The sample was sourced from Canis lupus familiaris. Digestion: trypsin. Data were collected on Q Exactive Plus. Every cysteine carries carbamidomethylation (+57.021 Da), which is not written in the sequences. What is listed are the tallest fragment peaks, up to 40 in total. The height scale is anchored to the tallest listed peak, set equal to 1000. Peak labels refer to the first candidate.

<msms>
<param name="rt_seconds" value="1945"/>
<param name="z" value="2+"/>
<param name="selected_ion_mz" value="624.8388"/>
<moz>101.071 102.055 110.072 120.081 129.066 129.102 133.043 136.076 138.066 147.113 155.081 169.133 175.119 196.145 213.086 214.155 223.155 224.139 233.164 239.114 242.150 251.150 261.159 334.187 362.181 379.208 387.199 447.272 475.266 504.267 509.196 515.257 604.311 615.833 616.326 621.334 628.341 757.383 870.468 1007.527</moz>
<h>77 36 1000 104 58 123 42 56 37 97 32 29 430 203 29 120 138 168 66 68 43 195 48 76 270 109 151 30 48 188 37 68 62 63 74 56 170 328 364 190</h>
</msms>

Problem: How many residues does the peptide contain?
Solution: Length: 10 residues.

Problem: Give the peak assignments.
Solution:
175.119  y1 +R
387.199  y3 +PD
515.257  y4 +Q
628.341  y5 +L
757.383  y6 +E
870.468  y7 +L
1007.527  y8 +H
504.267  y8(2+)
242.150  b2 +QL
379.208  b3 +H
621.334  b5 +LE
224.139  b2-18
362.181  b3-17
475.266  b4-17
604.311  b5-17
101.071  a1
214.155  a2
615.833  p-18(2+)
616.326  p-17(2+)
213.086  internal PD
223.155  internal LH-28
251.150  internal LH
102.055  imm. E
110.072  imm. H

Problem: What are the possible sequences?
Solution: {"QLHLELQPDR": "99%"}

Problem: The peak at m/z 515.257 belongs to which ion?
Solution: The annotation at m/z 515.257 is y4, which stands for the last 4 residues (QPDR), charge 1+.

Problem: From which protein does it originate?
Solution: ADAM metallopeptidase with thrombospondin type 1 motif 1 (ADAMTS1, A0A8P0SDQ1), residues 78 to 87 (shared; other genes: 1).